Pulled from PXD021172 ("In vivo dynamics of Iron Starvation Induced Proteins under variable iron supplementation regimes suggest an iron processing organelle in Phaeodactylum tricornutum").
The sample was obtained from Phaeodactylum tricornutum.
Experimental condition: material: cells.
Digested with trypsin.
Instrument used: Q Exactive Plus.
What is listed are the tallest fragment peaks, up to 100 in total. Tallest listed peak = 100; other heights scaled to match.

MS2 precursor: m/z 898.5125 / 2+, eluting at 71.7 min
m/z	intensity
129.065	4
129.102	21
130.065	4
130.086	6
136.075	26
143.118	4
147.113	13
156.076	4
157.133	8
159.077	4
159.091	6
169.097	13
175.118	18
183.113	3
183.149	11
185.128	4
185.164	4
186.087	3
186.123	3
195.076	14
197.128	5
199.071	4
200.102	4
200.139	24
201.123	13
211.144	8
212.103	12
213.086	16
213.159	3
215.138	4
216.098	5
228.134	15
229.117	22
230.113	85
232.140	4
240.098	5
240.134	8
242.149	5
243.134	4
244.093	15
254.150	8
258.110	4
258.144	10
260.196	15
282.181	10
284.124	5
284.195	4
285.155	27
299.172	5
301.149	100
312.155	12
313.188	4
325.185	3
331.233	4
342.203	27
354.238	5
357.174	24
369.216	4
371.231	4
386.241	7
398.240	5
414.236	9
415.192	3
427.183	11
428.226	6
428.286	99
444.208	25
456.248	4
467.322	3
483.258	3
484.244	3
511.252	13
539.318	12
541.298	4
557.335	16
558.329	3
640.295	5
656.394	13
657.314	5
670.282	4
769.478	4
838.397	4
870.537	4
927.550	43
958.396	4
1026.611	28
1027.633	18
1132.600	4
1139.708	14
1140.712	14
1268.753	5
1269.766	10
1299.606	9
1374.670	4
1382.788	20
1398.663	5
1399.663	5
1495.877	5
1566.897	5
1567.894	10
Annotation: {"147.113": "y_1 +K", "260.196": "y_2 +L", "331.233": "y_3 +A", "428.286": "y_4 +P", "557.335": "y_5 +E", "656.394": "y_6 +V", "769.478": "y_7 +L", "870.537": "y_8 +T", "927.550": "y_9 +G", "1026.611": "y_10 +V", "1139.708": "y_11 +L", "1268.753": "y_12 +E", "1382.788": "y_13 +N", "1495.877": "y_14 +I", "1566.897": "y_15 +A", "230.113": "b_2 +TQ", "301.149": "b_3 +A", "414.236": "b_4 +I", "657.314": "b_6 +NE", "129.102": "y_1-H2O", "130.086": "y_1-NH3", "539.318": "y_5-H2O", "212.103": "b_2-H2O", "213.086": "b_2-NH3", "284.124": "b_3-NH3", "511.252": "b_5-NH3", "640.295": "b_6-NH3", "386.241": "a_4", "157.133": "internal AI-CO", "159.077": "internal GT", "169.097": "internal PA", "185.128": "internal AI", "185.164": "internal LV-CO", "197.128": "internal TL-H2O", "200.102": "internal QA", "200.139": "internal IN-CO", "201.123": "internal VE-CO", "213.159": "internal LV", "215.138": "internal TL", "216.098": "internal NE-CO", "228.134": "internal IN", "229.117": "internal VE", "240.134": "internal VGT-H2O", "243.134": "internal EL", "244.093": "internal NE", "258.144": "internal VGT", "282.181": "internal PAL", "299.172": "internal AIN", "313.188": "internal QAI", "342.203": "internal ELV", "357.174": "internal INE", "371.231": "internal LVGT", "456.248": "internal NELV", "1140.712": "y_11 M+1"}
Peptide matches:
1) TQAINELVGTLVEPALK [secure]
Monoisotopic mass: 1795.0091 Da
Matched intensity: 71%
Bonds covered: 15 of 16
Species: Phaeodactylum tricornutum
Measured neutral mass: 1795.010 Da